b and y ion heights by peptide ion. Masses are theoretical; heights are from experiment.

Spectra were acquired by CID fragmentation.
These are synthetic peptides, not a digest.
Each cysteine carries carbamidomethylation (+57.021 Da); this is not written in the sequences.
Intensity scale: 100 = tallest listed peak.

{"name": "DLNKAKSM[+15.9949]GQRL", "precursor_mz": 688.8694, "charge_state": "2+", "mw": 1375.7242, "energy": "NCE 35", "peaks": [[1034.578,8,"y(9)"],[906.483,92,"y(8)"],[835.445,58,"y(7)"],[707.350,67,"y(6)"],[670.388,33,"b(6)"],[631.356,100,"y(11)^2"],[623.322,33,"b(11)^2"],[574.814,50,"y(10)^2"],[542.293,67,"b(5)"],[517.792,33,"y(9)^2"],[473.283,17,"y(4)"],[471.256,17,"b(4)"],[453.745,8,"y(8)^2"],[343.161,8,"b(3)"]]}

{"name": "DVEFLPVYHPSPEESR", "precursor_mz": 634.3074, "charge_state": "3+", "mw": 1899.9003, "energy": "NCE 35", "peaks": [[843.910,100,"y(14)^2"],[820.386,1,"b(14)^2"],[801.374,4,"y(7)"],[779.388,65,"y(13)^2"],[755.864,2,"b(13)^2"],[705.854,40,"y(12)^2"],[701.350,2,"b(6)"],[649.312,89,"y(11)^2"],[617.289,7,"y(5)"],[604.298,19,"b(5)"],[600.786,4,"y(10)^2"],[599.301,5,"b(10)^2"],[551.252,3,"y(9)^2"],[550.774,1,"b(9)^2"],[520.236,1,"y(4)"],[491.214,9,"b(4)"],[469.720,3,"y(8)^2"],[344.145,6,"b(3)"],[215.103,8,"b(2)"]]}

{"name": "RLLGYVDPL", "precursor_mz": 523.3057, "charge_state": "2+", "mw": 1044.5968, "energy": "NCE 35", "peaks": [[914.509,1,"b(8)"],[817.457,100,"b(7)"],[776.419,2,"y(7)"],[702.430,44,"b(6)"],[663.335,4,"y(6)"],[606.313,1,"y(5)"],[603.361,10,"b(5)"],[457.758,33,"b(8)^2"],[443.250,9,"y(4)"],[440.298,2,"b(4)"],[409.232,2,"b(7)^2"],[383.277,5,"b(3)"],[344.182,35,"y(3)"],[270.192,1,"b(2)"],[229.155,72,"y(2)"]]}

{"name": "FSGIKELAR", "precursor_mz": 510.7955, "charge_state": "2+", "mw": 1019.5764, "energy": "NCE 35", "peaks": [[873.515,5,"y(8)"],[846.472,8,"b(8)"],[786.483,31,"y(7)"],[775.435,4,"b(7)"],[729.462,10,"y(6)"],[662.351,10,"b(6)"],[616.378,98,"y(5)"],[533.308,2,"b(5)"],[488.283,69,"y(4)"],[437.261,100,"y(8)^2"],[405.213,10,"b(4)"],[393.745,80,"y(7)^2"],[388.221,1,"b(7)^2"],[365.235,5,"y(6)^2"],[359.240,31,"y(3)"],[308.692,12,"y(5)^2"],[292.129,14,"b(3)"],[246.156,6,"y(2)"],[235.108,11,"b(2)"],[175.119,12,"y(1)"]]}

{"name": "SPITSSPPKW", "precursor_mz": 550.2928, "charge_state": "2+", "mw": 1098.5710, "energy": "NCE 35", "peaks": [[915.493,18,"y(8)"],[895.488,37,"b(9)"],[802.409,67,"y(7)"],[767.393,4,"b(8)"],[701.362,54,"y(6)"],[670.341,5,"b(7)"],[614.330,35,"y(5)"],[573.288,16,"b(6)"],[527.298,100,"y(4)"],[506.777,16,"y(9)^2"],[486.256,10,"b(5)"],[458.250,11,"y(8)^2"],[448.248,14,"b(9)^2"],[430.245,12,"y(3)"],[401.708,2,"y(7)^2"],[399.224,28,"b(4)"],[333.192,8,"y(2)"],[298.176,18,"b(3)"],[205.097,14,"y(1)"],[185.092,5,"b(2)"]]}

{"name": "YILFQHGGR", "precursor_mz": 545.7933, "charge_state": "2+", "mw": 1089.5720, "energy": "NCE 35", "peaks": [[916.468,1,"b(8)"],[859.446,2,"b(7)"],[814.432,79,"y(7)"],[802.425,10,"b(6)"],[701.348,64,"y(6)"],[665.366,5,"b(5)"],[554.279,24,"y(5)"],[537.307,32,"b(4)"],[464.262,15,"y(8)^2"],[426.221,36,"y(4)"],[407.720,100,"y(7)^2"],[390.239,18,"b(3)"],[351.178,8,"y(6)^2"],[289.162,14,"y(3)"],[277.155,40,"b(2)"],[232.140,3,"y(2)"],[175.119,1,"y(1)"]]}

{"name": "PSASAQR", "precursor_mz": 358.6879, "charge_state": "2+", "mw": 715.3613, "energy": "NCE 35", "peaks": [[619.316,75,"y(6)"],[542.257,2,"b(6)"],[532.284,100,"y(5)"],[461.247,40,"y(4)"],[414.198,2,"b(5)"],[374.215,14,"y(3)"],[343.161,6,"b(4)"],[303.178,6,"y(2)"],[256.129,8,"b(3)"],[185.092,32,"b(2)"],[175.119,8,"y(1)"]]}

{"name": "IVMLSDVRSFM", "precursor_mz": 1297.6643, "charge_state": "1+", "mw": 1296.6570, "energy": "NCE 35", "peaks": [[1184.580,1,"y(10)"],[1148.613,14,"b(10)"],[1085.512,3,"y(9)"],[1001.545,8,"b(9)"],[954.471,3,"y(8)"],[914.513,15,"b(8)"],[841.387,1,"y(7)"],[758.412,2,"b(7)"],[754.355,4,"y(6)"],[659.343,2,"b(6)"],[639.328,100,"y(5)"],[540.260,5,"y(4)"]]}

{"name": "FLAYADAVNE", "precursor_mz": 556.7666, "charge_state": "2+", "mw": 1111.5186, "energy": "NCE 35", "peaks": [[965.457,24,"y(9)"],[852.373,45,"y(8)"],[851.430,100,"b(8)"],[781.336,9,"y(7)"],[752.361,15,"b(7)"],[681.324,31,"b(6)"],[618.273,10,"y(6)"],[566.297,14,"b(5)"],[547.236,43,"y(5)"],[495.260,11,"b(4)"],[432.209,21,"y(4)"],[361.172,6,"y(3)"],[332.197,6,"b(3)"],[262.103,39,"y(2)"],[261.160,7,"b(2)"]]}

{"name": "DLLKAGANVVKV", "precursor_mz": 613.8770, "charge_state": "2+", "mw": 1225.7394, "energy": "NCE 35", "peaks": [[1109.668,4,"b(11)"],[998.636,6,"y(10)"],[981.573,100,"b(10)"],[885.552,33,"y(9)"],[882.504,33,"b(9)"],[783.436,14,"b(8)"],[757.457,79,"y(8)"],[686.420,36,"y(7)"],[669.393,7,"b(7)"],[629.398,6,"y(6)"],[598.356,10,"b(6)"],[558.361,11,"y(5)"],[556.364,31,"y(11)^2"],[555.338,62,"b(11)^2"],[541.334,35,"b(5)"],[499.821,51,"y(10)^2"],[491.290,7,"b(10)^2"],[470.297,6,"b(4)"],[444.318,4,"y(4)"],[443.279,21,"y(9)^2"],[441.756,19,"b(9)^2"],[392.222,2,"b(8)^2"],[379.232,2,"y(8)^2"],[345.250,12,"y(3)"],[342.202,14,"b(3)"],[315.203,1,"y(6)^2"],[246.181,32,"y(2)"],[229.118,23,"b(2)"]]}

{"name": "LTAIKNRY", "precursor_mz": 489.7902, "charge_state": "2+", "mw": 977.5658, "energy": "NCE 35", "peaks": [[865.489,3,"y(7)"],[797.499,12,"b(7)"],[764.441,42,"y(6)"],[693.404,30,"y(5)"],[641.398,1,"b(6)"],[580.320,72,"y(4)"],[527.355,1,"b(5)"],[452.225,39,"y(3)"],[433.248,77,"y(7)^2"],[399.260,50,"b(4)"],[382.724,100,"y(6)^2"],[347.206,8,"y(5)^2"],[338.182,25,"y(2)"],[290.664,6,"y(4)^2"],[286.176,11,"b(3)"],[215.139,11,"b(2)"],[182.081,20,"y(1)"]]}

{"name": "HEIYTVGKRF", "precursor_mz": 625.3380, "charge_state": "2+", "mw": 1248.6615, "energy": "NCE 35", "peaks": [[1112.610,22,"y(9)"],[983.567,100,"y(8)"],[928.489,2,"b(8)"],[870.483,69,"y(7)"],[800.394,2,"b(7)"],[743.372,5,"b(6)"],[707.420,24,"y(6)"],[644.304,3,"b(5)"],[606.372,12,"y(5)"],[556.809,25,"y(9)^2"],[543.256,34,"b(4)"],[507.304,18,"y(4)"],[492.287,3,"y(8)^2"],[450.282,3,"y(3)"],[435.745,3,"y(7)^2"],[380.193,14,"b(3)"],[322.187,4,"y(2)"],[267.109,35,"b(2)"]]}

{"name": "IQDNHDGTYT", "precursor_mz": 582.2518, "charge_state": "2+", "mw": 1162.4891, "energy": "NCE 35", "peaks": [[1044.438,42,"b(9)"],[922.354,88,"y(8)"],[881.375,54,"b(8)"],[807.327,8,"y(7)"],[723.306,12,"b(6)"],[693.284,4,"y(6)"],[608.279,12,"b(5)"],[556.225,25,"y(5)"],[525.710,12,"y(9)^2"],[522.723,100,"b(9)^2"],[357.177,8,"b(3)"],[283.129,25,"y(2)"],[242.150,25,"b(2)"]]}